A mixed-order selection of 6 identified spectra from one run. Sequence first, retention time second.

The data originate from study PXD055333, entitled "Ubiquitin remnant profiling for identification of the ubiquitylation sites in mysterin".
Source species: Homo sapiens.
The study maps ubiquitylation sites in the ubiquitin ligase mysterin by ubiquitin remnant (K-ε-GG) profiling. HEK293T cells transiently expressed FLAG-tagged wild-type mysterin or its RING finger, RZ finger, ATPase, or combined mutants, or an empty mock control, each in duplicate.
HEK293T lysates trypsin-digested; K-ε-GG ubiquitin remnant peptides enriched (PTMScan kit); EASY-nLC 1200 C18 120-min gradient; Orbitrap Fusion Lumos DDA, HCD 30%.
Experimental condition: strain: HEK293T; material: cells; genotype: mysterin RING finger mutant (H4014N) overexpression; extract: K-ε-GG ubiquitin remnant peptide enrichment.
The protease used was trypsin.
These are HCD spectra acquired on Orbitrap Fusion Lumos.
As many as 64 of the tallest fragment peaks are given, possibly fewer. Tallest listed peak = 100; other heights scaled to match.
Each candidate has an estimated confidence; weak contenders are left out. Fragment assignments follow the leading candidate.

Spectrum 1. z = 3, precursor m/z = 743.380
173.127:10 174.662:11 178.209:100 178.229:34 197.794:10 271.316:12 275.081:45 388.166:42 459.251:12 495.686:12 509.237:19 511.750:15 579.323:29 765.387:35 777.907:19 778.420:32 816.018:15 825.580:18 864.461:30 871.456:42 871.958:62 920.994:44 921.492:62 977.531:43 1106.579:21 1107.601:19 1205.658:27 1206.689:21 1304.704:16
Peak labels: b(2) at 275.081, b(3) at 388.166, y(5) at 579.323, y(7) at 765.387, y(13)^2 at 778.420, y(8) at 864.461, y(15)^2 at 871.456, y(15)^2 iso1 at 871.958, y(16)^2 at 920.994, y(16)^2 iso1 at 921.492, y(17)^2 at 977.531, y(9) at 1106.579, y(10) at 1205.658
Suggested sequence: NC[Carbamidomethyl]LVGENHVVK[GG]VADFGLSR (confident)
Recorded at 66.9 min

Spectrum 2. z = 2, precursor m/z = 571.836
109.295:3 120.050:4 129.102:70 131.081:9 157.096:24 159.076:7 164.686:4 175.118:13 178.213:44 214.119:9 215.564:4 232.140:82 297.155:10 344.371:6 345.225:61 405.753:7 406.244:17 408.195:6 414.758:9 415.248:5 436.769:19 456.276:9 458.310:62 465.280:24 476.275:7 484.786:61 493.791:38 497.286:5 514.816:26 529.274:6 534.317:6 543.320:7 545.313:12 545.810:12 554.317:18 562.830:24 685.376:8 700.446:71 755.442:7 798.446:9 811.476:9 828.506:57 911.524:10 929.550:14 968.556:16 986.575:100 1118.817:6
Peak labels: a(2) at 129.102, internal GT-CO at 131.081, b(2) at 157.096, internal GT at 159.076, y(1) at 175.118, b(3) at 214.119, y(2) at 232.140, b(4)-H2O at 297.155, y(3) at 345.225, y(6)-NH3^2 at 406.244, y(6)^2 at 414.758, b(8)^2 at 456.276, y(4) at 458.310, y(7)^2 at 465.280, b(9)-NH3^2 at 476.275, b(9)^2 at 484.786, y(8)^2 at 493.791, internal GTQK[GG] at 529.274, y(9)-H2O^2 at 534.317, y(9)^2 at 543.320, precursor-H2O^2 at 562.830, y(5) at 700.446, b(7) at 798.446, y(6)-NH3 at 811.476, y(6) at 828.506, b(8) at 911.524, y(7) at 929.550, b(9) at 968.556, y(8) at 986.575
Suggested sequence: GVGTQK[GG]IIGR (confident)
Recorded at 41.4 min

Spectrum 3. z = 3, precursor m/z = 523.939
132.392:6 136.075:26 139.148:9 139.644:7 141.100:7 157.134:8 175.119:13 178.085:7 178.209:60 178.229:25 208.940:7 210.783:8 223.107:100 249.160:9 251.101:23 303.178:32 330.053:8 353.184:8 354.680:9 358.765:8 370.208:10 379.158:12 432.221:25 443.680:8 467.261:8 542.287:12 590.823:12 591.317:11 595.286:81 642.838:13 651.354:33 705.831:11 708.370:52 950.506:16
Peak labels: imm Y at 136.075, y(1) at 175.119, a(2) at 223.107, b(2) at 251.101, y(2) at 303.178, y(5)^2 at 354.680, internal QLQ at 370.208, b(3) at 379.158, y(3) at 432.221, y(4) at 595.286, y(9)-H2O^2 at 651.354, y(5) at 708.370, y(6) at 950.506
Suggested sequence: SYQLQK[GG]LYEQR (confident)
Recorded at 55.1 min

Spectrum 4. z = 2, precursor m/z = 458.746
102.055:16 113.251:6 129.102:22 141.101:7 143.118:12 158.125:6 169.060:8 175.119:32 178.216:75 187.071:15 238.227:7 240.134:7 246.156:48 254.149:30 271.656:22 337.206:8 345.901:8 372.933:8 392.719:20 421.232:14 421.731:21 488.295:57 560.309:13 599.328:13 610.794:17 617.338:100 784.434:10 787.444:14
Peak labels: a(1) at 102.055, b(2)-H2O at 169.060, y(1) at 175.119, b(2) at 187.071, y(2) at 246.156, y(3) at 488.295, y(4)-H2O at 599.328, y(4) at 617.338, y(6) at 787.444
Suggested sequence: EGIEK[GG]AR (confident)
Recorded at 25.0 min

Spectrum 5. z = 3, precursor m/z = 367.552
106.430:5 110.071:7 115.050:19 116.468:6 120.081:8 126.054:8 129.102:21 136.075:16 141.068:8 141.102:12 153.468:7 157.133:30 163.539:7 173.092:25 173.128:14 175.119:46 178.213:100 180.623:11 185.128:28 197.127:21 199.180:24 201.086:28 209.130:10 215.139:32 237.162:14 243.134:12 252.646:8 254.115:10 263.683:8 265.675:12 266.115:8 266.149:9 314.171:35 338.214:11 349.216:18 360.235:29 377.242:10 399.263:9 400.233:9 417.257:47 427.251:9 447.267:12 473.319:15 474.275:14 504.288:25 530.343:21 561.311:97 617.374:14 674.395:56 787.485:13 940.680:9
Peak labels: a(2) at 157.133, y(1) at 175.119, b(2) at 185.128, y(2)^2 at 209.130, b(3) at 314.171, a(4) at 399.263, y(2)-NH3 at 400.233, y(2) at 417.257, b(4) at 427.251, y(3) at 474.275, y(4) at 561.311, y(5) at 674.395, y(6) at 787.485
Suggested sequence: LAELLSGK[GG]R (confident)
Recorded at 46.6 min

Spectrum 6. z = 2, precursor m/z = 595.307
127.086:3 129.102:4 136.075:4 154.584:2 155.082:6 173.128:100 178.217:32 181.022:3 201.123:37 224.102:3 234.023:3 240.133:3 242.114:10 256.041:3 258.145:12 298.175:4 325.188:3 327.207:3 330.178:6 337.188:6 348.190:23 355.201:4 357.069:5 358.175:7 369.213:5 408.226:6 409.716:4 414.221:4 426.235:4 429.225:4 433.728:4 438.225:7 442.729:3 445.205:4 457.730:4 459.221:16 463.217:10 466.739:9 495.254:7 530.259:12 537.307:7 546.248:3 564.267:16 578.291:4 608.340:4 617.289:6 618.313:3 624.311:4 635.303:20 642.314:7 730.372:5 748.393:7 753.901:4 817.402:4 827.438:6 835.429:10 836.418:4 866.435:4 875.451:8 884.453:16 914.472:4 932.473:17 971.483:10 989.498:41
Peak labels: internal GP-CO at 127.086, internal GP at 155.082, a(2) at 173.128, b(2) at 201.123, internal GPS-H2O at 224.102, b(3)-H2O at 240.133, internal GPS at 242.114, b(3) at 258.145, a(4) at 327.207, y(2)-H2O at 330.178, b(4)-H2O at 337.188, y(2) at 348.190, b(4) at 355.201, internal DK[GG] at 358.175, internal PSLA at 369.213, y(3)-H2O at 445.205, y(8)-H2O^2 at 457.730, internal TDK[GG] at 459.221, y(3) at 463.217, y(8)^2 at 466.739, y(9)^2 at 495.254, internal ATDK[GG] at 530.259, b(6)-H2O at 537.307, y(4)-H2O at 546.248, y(4) at 564.267, b(7)-H2O at 608.340, y(5)-H2O at 617.289, y(5) at 635.303, y(6)-H2O at 730.372, y(6) at 748.393, y(7)-H2O at 817.402, y(7) at 835.429, y(8)-H2O at 914.472, y(8) at 932.473, y(9)-H2O at 971.483, y(9) at 989.498
Suggested sequence: SLGPSLATDK[GG]S (confident)
Recorded at 50.5 min